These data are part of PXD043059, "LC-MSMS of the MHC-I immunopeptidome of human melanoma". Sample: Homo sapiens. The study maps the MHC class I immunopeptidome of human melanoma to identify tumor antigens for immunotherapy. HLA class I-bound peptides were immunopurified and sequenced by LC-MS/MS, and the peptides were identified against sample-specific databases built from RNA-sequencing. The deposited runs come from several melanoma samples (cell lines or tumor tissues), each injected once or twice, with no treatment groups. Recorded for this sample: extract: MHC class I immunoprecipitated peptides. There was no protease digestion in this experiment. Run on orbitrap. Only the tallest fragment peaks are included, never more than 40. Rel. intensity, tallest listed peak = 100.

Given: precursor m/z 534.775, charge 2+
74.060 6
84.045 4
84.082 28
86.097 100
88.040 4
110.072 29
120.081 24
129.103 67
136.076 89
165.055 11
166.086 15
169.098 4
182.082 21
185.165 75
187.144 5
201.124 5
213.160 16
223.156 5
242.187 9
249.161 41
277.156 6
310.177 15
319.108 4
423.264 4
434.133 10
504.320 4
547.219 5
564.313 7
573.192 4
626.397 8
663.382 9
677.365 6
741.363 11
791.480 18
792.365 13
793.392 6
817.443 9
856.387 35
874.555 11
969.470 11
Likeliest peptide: VLDNGM(ox)LKY
Probability: 0.99
Runners-up: nothing close
Mods: oxidation on M6; Theoretical neutral mass: 1067.5321 Da; Matched intensity: 58%; Backbone bonds with an ion: 6 of 8; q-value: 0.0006; Protein's organism: Homo sapiens; Measured neutral mass: 1067.535 Da
Marked peaks: {"y1": 182.082, "y2": 310.177, "y3": 423.264, "y6": 741.363, "y7": 856.387, "y8": 969.470, "b2": 213.160, "y6-CH4SO": 677.365, "a2": 185.165, "int LK": 242.187, "int NGM(ox)": 319.108, "int DNGM(ox)": 434.133, "imm K-NH3": 84.082, "imm L/I": 86.097, "imm D": 88.040, "imm Y": 136.076}
Another precursor seems to contribute: YLKVKGNVF (2+, m/z 534.32): y1 166.086, b2 277.156, b4 504.320, y5 564.313, y6 663.382, y7 791.480